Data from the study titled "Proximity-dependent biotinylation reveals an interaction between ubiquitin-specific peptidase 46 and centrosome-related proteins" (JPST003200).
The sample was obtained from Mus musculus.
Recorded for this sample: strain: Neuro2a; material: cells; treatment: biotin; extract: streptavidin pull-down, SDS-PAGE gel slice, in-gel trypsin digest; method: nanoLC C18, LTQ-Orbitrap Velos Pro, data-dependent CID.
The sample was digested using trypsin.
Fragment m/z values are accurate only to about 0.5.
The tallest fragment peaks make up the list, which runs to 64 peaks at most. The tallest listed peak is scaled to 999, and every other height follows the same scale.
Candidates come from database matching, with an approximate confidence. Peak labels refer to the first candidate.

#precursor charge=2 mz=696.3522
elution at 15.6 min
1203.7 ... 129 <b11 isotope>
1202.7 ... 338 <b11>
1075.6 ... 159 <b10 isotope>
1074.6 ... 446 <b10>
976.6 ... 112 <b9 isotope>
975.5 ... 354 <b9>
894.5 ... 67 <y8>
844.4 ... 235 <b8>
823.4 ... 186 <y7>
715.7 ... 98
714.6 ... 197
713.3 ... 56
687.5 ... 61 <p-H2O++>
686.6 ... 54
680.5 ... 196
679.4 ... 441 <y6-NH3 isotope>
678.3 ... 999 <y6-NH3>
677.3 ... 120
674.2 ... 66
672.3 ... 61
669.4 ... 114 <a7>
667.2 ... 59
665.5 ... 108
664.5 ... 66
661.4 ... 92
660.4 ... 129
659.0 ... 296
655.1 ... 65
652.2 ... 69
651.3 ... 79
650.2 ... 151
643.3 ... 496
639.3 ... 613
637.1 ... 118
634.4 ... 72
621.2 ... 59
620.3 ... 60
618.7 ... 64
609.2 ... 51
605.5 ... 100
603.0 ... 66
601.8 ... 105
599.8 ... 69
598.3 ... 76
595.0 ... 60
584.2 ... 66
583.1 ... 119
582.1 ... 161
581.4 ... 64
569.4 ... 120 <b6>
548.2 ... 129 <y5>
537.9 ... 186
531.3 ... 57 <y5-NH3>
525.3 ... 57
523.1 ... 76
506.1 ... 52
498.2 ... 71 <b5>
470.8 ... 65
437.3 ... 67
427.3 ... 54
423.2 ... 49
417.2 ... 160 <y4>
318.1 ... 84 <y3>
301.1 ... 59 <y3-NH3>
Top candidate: IVGDLAQFMVQNG
Match confidence: very strong, 99%
Modified residues: none; Formula: C61H98N16O19S; Precursor error: -1.2 ppm; Share of listed intensity explained: 46%; Bonds covered: 6 of 12; Precursor neutral mass: 1390.690 Da; Peptide ends: one end was not made by the enzyme; Order not fixed by the main ion series: I1-L5, Q7-F8, N12-G13